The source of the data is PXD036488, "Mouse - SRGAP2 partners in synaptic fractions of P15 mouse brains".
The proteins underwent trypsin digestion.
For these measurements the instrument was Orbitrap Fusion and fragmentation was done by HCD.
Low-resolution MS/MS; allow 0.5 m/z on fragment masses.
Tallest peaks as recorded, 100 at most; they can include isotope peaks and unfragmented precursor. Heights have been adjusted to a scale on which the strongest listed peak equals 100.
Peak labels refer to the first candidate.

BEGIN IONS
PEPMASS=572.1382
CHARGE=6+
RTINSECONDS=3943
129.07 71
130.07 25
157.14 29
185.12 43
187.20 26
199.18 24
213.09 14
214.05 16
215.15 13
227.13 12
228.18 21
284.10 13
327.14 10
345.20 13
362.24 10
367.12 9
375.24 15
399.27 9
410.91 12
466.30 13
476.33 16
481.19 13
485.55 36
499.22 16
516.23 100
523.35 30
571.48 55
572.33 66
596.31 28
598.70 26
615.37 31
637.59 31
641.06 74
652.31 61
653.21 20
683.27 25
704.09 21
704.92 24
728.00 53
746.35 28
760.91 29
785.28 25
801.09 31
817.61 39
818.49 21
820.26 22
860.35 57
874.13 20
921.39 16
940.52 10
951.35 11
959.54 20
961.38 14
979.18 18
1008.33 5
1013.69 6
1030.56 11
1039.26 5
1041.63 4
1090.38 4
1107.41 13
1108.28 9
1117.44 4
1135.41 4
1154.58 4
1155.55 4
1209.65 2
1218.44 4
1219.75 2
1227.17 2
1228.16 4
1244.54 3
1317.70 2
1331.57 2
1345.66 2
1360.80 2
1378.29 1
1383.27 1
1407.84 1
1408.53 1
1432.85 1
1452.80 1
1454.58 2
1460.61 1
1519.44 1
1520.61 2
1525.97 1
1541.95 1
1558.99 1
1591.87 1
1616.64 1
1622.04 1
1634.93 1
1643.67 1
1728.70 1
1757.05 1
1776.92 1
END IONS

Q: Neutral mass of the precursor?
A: The calculation (m/z − 1.00728) × 6 returns 3426.786 Da.

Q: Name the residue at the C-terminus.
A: Lysine, written K.

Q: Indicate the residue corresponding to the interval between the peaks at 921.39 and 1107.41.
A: Peak-to-peak difference 186.02; matches tryptophan (W), residue mass 186.08.

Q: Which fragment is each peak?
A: y3 +SQK 362.24, y5 +FS 596.31, y6 +S 683.27, y7 +H 820.26, y7++ 410.91, y8 +T 921.39, y9 +W 1107.41, y10 +H 1244.54, y12++ +LY 760.91, y13++ +I 817.61, y14++ +L 874.13, b2 +AG 129.07, b3 +V 228.18, y3-NH3 345.20, y9-NH3 1090.38, y20-NH3++ 1218.44, b10-NH3 959.54, y9 isotope 1108.28

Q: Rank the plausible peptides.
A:
  AGVPLRVEGPPDKEVHLILYHWTHSFSSQK - 99%

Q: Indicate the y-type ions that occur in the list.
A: y3, y5, y6, y7, y8, y9, y10, y12, y13 and y14.

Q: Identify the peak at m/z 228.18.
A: The peak at m/z 228.18 belongs to b3, i.e. the first 3 residues (AGV), charge 1+.

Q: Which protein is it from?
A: Ganglioside-induced differentiation-associated protein 1 (Gdap1, O88741), residues 10 to 39.

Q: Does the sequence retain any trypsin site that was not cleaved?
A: After R6 and K13; 2 in total.